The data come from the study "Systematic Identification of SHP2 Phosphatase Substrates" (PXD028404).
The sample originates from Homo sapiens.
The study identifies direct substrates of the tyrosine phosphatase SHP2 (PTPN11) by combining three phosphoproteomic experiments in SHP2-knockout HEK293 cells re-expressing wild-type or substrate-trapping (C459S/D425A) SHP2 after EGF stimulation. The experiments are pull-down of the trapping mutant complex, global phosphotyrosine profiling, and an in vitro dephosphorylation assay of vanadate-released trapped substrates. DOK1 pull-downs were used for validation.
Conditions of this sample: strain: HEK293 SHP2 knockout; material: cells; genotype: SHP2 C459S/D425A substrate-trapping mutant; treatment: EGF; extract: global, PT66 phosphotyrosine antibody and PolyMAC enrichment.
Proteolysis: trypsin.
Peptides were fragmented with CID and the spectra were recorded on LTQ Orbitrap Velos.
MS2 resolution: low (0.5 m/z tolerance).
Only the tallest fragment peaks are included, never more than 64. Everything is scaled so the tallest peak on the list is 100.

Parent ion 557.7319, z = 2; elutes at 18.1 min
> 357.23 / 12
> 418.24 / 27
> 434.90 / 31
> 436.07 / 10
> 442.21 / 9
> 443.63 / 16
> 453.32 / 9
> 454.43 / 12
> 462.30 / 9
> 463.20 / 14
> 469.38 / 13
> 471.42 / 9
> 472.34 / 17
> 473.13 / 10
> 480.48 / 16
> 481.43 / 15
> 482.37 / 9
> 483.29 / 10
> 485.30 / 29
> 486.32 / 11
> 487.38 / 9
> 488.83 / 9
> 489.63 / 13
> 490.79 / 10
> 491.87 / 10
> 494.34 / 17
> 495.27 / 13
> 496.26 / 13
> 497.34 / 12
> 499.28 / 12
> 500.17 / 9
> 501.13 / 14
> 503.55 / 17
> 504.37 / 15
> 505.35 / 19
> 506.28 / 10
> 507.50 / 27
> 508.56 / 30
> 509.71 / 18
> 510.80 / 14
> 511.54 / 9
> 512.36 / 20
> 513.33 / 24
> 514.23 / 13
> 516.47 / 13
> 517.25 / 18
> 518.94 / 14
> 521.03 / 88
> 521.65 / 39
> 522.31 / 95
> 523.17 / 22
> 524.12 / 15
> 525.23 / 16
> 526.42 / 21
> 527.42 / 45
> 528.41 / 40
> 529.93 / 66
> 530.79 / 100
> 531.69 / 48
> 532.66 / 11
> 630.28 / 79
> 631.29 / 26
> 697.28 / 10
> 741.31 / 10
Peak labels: 418.24 [y2], 630.28 [y4], 357.23 [b3], 485.30 [b4], 697.28 [b6], 486.32 [b4 iso1], 631.29 [y4 iso1]
Assignment: VEQQPDY(ph)R [probable, 90%]
Modified residues: phosphorylation on Y7 | Calculated monoisotopic mass: 1113.4492 Da | Mass error: +0.0 ppm | Intensity explained: 14% | Bonds covered: 3 of 7 | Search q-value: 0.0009 | Taxon: Homo sapiens | Residues the ladder does not order: V1-Q3, P5-D6, Y7-R8